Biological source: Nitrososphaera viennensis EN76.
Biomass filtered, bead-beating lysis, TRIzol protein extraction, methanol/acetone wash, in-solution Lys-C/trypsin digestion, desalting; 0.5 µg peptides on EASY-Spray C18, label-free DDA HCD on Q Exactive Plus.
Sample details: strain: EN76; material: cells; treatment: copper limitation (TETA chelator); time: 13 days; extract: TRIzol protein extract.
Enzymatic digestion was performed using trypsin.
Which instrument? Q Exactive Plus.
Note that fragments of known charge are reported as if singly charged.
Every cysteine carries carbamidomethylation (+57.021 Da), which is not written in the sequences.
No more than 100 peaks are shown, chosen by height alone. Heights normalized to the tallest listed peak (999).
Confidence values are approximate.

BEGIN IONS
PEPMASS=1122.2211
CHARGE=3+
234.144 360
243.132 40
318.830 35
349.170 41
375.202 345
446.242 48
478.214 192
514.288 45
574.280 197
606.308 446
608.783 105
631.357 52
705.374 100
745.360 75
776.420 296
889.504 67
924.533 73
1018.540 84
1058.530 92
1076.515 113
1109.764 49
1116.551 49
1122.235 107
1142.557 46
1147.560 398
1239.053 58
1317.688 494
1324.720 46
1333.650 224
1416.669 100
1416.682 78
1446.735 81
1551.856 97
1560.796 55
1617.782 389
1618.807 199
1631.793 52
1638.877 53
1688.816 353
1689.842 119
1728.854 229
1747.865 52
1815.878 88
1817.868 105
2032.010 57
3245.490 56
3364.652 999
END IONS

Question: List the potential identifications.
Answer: INFAGKGDSGEASVTLEAGNEGLEELAVKEDSK (99%)

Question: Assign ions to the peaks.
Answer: 234.144 [y_2]; 349.170 [y_3]; 478.214 [y_4]; 606.308 [y_5]; 705.374 [y_6]; 776.420 [y_7]; 889.504 [y_8]; 1018.540 [y_9]; 1317.688 [y_12]; 1446.735 [y_13]; 1560.796 [y_14]; 1617.782 [y_15]; 1688.816 [y_16]; 1817.868 [y_17]; 2032.010 [y_19]; 375.202 [b_3]; 446.242 [b_4]; 631.357 [b_6]; 1076.515 [b_11]; 1147.560 [b_12]; 574.280 [b_12²⁺]; 1333.650 [b_14]; 1747.865 [b_18]; 608.783 [b_13-H2O²⁺]; 1416.669 [b_15-H2O]; 1116.551 [prec-NH3³⁺]; 3364.652 [prec]; 243.132 [int(LE)]